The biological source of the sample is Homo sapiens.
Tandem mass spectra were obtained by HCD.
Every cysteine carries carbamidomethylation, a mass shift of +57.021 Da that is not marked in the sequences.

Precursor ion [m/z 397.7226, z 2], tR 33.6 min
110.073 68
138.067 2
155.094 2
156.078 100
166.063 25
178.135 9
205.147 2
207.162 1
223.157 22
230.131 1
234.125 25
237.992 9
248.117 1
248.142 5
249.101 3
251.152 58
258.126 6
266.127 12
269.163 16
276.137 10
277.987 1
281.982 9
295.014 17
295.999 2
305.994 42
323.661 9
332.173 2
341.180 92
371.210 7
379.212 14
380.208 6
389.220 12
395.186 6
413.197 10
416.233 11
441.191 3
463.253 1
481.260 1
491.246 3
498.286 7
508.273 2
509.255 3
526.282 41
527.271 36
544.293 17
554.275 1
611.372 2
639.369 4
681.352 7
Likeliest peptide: LHQFLH
Match probability: 0.98
Alternatives: none in contention
Modifications: none
Molecular formula: C38H55N11O8
Theoretical neutral mass: 793.4235 Da
Mass error: +9.0 ppm
Cleavages seen: 5 of 5
Protein match: E3 ubiquitin-protein ligase TRIM69 (TRIM69, Q86WT6)
Residues the ladder does not order: none
Fragment matches:
110.073 immonium H
138.067 y(1)-H2O
156.078 y(1)
223.157 a(2)
248.142 internal QF-CO
251.152 b(2)
266.127 internal HQ
269.163 y(2)
276.137 internal QF
341.180 y(5)++
379.212 b(3)
389.220 internal QFL
413.197 internal HQF
416.233 y(3)
498.286 a(4)
508.273 b(4)-H2O
509.255 b(4)-NH3
526.282 b(4)
527.271 y(4)-NH3
544.293 y(4)
611.372 a(5)
639.369 b(5)
681.352 y(5)